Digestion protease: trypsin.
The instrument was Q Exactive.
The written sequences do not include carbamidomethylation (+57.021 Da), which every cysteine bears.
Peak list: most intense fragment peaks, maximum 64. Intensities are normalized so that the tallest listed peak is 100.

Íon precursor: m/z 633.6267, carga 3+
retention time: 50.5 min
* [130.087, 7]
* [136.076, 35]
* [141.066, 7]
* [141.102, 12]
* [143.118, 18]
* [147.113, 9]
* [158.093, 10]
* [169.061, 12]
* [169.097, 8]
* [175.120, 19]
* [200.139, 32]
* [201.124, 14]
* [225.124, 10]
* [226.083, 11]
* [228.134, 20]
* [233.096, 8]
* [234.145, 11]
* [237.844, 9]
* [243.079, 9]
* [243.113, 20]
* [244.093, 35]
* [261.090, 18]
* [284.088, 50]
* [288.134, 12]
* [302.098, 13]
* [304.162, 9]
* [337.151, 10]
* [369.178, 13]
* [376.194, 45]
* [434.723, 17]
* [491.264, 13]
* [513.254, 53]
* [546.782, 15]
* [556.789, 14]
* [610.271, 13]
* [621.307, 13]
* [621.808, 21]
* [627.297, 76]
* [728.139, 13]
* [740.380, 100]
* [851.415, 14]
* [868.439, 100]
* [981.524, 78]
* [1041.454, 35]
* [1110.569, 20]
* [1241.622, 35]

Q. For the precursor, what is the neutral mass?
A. By the relation M = (m/z − 1.00728) × 3, M is 1897.858 Da.

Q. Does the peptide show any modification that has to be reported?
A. No reportable modification.

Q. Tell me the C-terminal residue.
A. Arginine, symbol R.

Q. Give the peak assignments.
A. 158.093 is y1-NH3; 169.061 is b2-H2O; 175.120 is y1; 200.139 is LN-CO internal; 226.083 is NE-H2O internal; 228.134 is LN internal; 233.096 is EM-CO internal; 243.079 is EM-H2O internal; 244.093 is NE internal; 261.090 is EM internal; 284.088 is b3-H2O; 302.098 is b3; 376.194 is y3; 434.723 is y7^2; 491.264 is y8^2; 513.254 is y4; 546.782 is y9-H2O^2; 610.271 is y5-NH3; 621.307 is y10^2; 627.297 is y5; 740.380 is y6; 851.415 is y7-NH3; 868.439 is y7; 981.524 is y8; 1110.569 is y9

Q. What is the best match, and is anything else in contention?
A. EGDLNEMEIQLNHSNR
Est. probability: 0.99
Could also be: -

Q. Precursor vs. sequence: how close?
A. Calculated m/z 633.6269 implies an error of -0.3 ppm.

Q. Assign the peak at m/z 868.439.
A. m/z 868.439 = y7; the last 7 residues (QLNHSNR), charge 1+.

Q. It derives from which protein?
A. Myosin-2 (Myh2, G3UW82), residues 1626 to 1641 (shared; other genes: 1).

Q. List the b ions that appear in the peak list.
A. b3.